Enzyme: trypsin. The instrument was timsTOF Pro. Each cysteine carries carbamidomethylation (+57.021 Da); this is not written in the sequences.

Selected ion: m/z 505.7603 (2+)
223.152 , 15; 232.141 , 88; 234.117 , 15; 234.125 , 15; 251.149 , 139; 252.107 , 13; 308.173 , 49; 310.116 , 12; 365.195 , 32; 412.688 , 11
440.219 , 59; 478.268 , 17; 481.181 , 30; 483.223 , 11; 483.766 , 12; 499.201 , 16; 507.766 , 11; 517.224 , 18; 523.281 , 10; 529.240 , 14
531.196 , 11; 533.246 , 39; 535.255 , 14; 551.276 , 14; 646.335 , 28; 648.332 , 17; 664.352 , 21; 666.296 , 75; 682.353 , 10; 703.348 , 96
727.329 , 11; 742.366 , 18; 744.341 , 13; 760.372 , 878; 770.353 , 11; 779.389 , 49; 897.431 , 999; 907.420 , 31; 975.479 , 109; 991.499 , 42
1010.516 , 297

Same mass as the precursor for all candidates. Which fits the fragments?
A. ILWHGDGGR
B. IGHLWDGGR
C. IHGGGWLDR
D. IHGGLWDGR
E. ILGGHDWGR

Pick D, IHGGLWDGR. The matched b and y ions number 3 for A, 5 for B, 7 for C, 12 for D and 6 for E.

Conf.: confident
Ions assigned: 897.431 [y8] | 760.372 [y7] | 1010.516 [precursor] | 251.149 [b2] | 703.348 [y6] | 232.141 [y2] | 440.219 [y8-18^2] | 308.173 [b3] | 779.389 [b7] | 533.246 [y4] | 365.195 [b4] | 646.335 [y5] | 664.352 [b6] | 742.366 [y7-18] | 478.268 [b5] | 223.152 [a2] | 252.107 [HGG internal]